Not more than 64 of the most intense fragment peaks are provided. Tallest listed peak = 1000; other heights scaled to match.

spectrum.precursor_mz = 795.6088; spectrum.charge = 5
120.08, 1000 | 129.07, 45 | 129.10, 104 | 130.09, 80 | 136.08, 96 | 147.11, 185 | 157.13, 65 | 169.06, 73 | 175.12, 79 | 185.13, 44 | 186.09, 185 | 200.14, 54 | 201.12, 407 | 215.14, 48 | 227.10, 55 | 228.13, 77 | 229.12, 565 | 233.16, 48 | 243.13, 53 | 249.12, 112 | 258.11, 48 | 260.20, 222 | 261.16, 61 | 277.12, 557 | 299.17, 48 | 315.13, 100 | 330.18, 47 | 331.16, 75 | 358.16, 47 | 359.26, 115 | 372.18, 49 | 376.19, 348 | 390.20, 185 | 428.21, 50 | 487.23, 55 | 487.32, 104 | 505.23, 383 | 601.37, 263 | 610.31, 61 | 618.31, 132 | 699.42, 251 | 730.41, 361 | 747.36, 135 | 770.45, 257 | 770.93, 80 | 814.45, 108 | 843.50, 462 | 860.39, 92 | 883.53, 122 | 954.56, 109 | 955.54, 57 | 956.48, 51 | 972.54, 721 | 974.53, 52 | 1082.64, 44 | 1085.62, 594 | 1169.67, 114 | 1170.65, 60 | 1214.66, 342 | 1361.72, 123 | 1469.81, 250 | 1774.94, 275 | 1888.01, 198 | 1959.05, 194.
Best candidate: GQELTVQEASPESFEGVNIALFSAGGSVSQALAPEAVKR [good]
Source protein: Aspartate-semialdehyde dehydrogenase (asd, Q04797)
Position in protein: 51-89
Annotated peaks: imm(F) = 120.08, y18 = 1774.94, y7 = 770.45, y6 = 699.42, y15 = 1469.81, y19 = 1888.01, y20 = 1959.05, b2 = 186.09, y8 = 883.53, y11 = 1169.67, y9 = 954.56, y17^2 = 814.45, b3 = 315.13, y16^2 = 770.93, y1 = 175.12, int(GSVS) = 331.16, b2-NH3 = 169.06, b6-H2O = 610.31, b9 = 956.48, b4 = 428.21, int(NIA) = 299.17, y10 = 1082.64

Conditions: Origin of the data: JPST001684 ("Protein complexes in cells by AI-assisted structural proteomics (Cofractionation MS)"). Sample origin: Bacillus subtilis subsp. subtilis str. 168. Recorded for this sample: strain: 168. The protein sample was treated with trypsin for digestion. Instrument: Q Exactive.